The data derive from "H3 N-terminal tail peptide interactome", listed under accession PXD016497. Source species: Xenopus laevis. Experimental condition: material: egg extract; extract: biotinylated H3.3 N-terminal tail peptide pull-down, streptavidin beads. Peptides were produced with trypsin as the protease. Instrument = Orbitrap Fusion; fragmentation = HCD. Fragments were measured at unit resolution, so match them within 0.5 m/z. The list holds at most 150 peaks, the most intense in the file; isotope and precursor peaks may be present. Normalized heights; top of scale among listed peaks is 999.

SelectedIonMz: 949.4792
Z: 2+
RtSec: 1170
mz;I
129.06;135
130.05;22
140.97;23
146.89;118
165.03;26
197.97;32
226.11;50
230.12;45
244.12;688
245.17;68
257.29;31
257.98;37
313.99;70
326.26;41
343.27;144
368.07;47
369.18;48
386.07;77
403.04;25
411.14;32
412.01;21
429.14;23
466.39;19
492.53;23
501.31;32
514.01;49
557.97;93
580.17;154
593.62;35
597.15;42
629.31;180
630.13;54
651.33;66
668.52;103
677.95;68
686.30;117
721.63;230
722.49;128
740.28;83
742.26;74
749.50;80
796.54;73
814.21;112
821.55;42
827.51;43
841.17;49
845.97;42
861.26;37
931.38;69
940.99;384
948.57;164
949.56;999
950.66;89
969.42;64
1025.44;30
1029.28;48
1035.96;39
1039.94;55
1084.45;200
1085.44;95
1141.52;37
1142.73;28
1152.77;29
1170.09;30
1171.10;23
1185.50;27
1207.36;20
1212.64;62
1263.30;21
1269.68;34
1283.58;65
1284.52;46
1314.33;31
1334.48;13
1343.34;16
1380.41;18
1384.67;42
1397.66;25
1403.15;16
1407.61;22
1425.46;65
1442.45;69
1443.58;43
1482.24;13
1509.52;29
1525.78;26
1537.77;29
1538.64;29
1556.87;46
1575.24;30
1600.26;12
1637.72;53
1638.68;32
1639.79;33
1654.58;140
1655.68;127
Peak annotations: [(146.89, "y1 +K"), (244.12, "y2 +P"), (343.27, "y3 +V"), (1084.45, "y10"), (1212.64, "y11 +K"), (1283.58, "y12 +A"), (1384.67, "y13 +T"), (257.98, "b2 +QE"), (386.07, "b3 +Q"), (514.01, "b4 +Q"), (686.30, "b6 +TA"), (814.21, "b7 +K"), (1442.45, "b13"), (721.63, "b13 2+"), (1654.58, "b15 +IV"), (129.06, "y1-H2O"), (226.11, "y2-H2O"), (326.26, "y3-NH3"), (969.42, "y9-H2O"), (368.07, "b3-H2O"), (369.18, "b3-NH3"), (597.15, "b5-H2O"), (1425.46, "b13-NH3"), (1537.77, "b14-H2O"), (1637.72, "b15-NH3"), (230.12, "a2"), (1085.44, "y10 isotope"), (1284.52, "y12 isotope"), (1443.58, "b13 isotope"), (1638.68, "b15-NH3 isotope"), (1655.68, "b15 isotope")]
Likeliest peptide: QEQQTAKPSEDEAIVPK (99%)
Elemental formula: C80H132N22O31; Calculated mass: 1896.9429 Da; Explained intensity: 42%; Neutral mass: 1896.944 Da